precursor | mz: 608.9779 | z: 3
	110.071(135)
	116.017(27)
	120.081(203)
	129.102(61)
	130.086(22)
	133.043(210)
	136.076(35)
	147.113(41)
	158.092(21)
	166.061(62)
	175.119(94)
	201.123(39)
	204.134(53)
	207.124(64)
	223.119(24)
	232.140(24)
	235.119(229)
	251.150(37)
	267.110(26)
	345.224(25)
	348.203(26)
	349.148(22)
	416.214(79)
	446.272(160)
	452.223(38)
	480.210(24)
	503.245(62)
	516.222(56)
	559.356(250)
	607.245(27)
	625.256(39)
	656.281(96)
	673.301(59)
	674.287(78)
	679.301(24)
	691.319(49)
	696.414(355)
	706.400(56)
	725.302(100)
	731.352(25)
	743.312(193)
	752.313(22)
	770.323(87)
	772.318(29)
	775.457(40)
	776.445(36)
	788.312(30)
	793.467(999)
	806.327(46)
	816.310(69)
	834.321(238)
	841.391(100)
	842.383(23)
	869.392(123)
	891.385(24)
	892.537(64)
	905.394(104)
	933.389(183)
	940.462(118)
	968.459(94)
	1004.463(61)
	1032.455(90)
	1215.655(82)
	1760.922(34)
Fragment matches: 175.119 (y1); 232.140 (y2); 345.224 (y3); 446.272 (y4); 559.356 (y5); 696.414 (y6); 793.467 (y7); 892.537 (y8); 516.222 (b4); 674.287 (b6); 834.321 (b7); 933.389 (b8); 1032.455 (b9); 158.092 (y1-NH3); 775.457 (y7-H2O); 776.445 (y7-NH3); 452.223 (b4-CH4SO); 656.281 (b6-H2O); 770.323 (b7-CH4SO); 816.310 (b7-H2O); 869.392 (b8-CH4SO); 968.459 (b9-CH4SO); 806.327 (a7); 905.394 (a8); 1004.463 (a9); 207.124 (internal-PH-CO); 235.119 (internal-PH); 251.150 (internal-HL); 348.203 (internal-PHL); 110.071 (immonium H); 133.043 (immonium C(cam))
Sequence: M[+15.9949]RPDGTC[+57.0215]VVPHLTIGR, fairly confident
Elemental formula: C76H129N25O23S2; Matched intensity: 70%; Bonds covered: 11 of 15; Taxon: Spodoptera frugiperda

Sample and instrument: Organisms in this study: Spodoptera frugiperda and Trichoplusia ni. Cell pellets lysed by sonication in RapiGest, reduced/alkylated, TCA precipitated, LysC/trypsin digested, HLB desalted, offline high-pH RP fractionation into 10 pooled fractions; nanoLC-MS/MS DDA HCD on Orbitrap Fusion Lumos. Conditions of this sample: strain: Sf21; material: cells; extract: tryptic peptides, high pH reversed-phase prefractionated; method: MaxQuant Andromeda peak list, HCD FTMS. Enzymatic digestion was performed using trypsin. Fragments with a clear isotope pattern were recalculated as singly charged ions.